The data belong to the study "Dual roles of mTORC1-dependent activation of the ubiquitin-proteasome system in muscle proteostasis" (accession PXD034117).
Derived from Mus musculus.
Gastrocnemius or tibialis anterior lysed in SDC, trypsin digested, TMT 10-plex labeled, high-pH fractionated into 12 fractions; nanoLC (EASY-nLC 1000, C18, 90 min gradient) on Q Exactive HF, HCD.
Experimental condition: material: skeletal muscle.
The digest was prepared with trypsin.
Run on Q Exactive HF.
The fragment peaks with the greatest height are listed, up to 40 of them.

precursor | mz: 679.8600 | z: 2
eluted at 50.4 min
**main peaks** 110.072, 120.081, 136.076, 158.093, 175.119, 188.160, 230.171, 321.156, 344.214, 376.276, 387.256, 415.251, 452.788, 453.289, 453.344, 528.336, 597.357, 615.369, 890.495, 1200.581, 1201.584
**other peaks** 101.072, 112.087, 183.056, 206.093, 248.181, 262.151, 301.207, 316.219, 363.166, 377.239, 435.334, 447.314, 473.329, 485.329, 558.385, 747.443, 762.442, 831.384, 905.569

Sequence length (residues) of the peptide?
Residue count: 9.

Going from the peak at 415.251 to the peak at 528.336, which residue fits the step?
Gap of 113.085 observed, consistent with residue mass 113.084 for leucine or isoleucine (L/I).

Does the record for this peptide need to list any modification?
Yes, the peptide is modified: a TMT 6/10/11-plex tag on the N-terminus.

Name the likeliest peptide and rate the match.
(tmt)-NAISFQMYR (high, 99%)

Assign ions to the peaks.
101.072 imm(Q), 112.087 imm(R-NH3), 120.081 imm(F), 136.076 imm(Y), 158.093 y1-NH3, 175.119 y1, 230.171 intact tag, 316.219 a1, 321.156 y2-NH3, 344.214 b1, 363.166 int SFQ, 387.256 a2, 415.251 b2, 528.336 b3, 597.357 b4-H2O, 615.369 b4, 762.442 b5, 831.384 y6, 890.495 b6

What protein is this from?
Enoyl-CoA delta isomerase 2 (Eci2, Q9WUR2), residues 160 to 168.

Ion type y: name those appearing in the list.
y1 and y6.